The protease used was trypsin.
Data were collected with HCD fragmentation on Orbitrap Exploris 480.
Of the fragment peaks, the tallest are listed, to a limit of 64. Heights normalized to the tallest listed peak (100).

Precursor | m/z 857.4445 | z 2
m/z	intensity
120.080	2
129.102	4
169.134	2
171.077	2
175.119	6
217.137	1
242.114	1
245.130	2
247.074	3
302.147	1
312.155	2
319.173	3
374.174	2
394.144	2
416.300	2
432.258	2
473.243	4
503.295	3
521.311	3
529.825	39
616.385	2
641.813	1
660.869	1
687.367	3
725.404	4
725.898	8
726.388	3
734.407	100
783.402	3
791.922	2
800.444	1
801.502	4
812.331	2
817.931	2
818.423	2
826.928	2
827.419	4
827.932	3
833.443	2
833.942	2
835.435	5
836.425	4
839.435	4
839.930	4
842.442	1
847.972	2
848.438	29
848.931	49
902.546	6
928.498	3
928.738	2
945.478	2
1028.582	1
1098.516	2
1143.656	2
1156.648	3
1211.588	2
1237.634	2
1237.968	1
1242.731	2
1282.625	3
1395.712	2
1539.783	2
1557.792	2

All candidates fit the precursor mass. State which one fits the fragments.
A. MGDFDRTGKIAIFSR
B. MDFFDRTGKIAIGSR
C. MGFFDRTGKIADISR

B = MDFFDRTGKIAIGSR.

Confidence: 99%
Explained peaks: 120.08 -> imm(F); 175.12 -> y1; 247.07 -> b2; 302.15 -> y3-NH3; 319.17 -> y3; 394.14 -> b3; 432.26 -> y4; 503.30 -> y5; 521.31 -> y10-NH3^2; 529.83 -> y10^2; 616.39 -> y6; 641.81 -> b11^2; 660.87 -> y12^2; 725.40 -> y13-H2O^2; 725.90 -> y13-NH3^2; 734.41 -> y13^2; 783.40 -> y14-NH3^2; 791.92 -> y14^2; 801.50 -> y8; 812.33 -> b6; 848.44 -> precursor-H2O^2; 848.93 -> precursor-NH3^2; 902.55 -> y9; 1098.52 -> b9; 1156.65 -> y11-NH3; 1211.59 -> b10; 1282.63 -> b11; 1395.71 -> b12; 1539.78 -> b14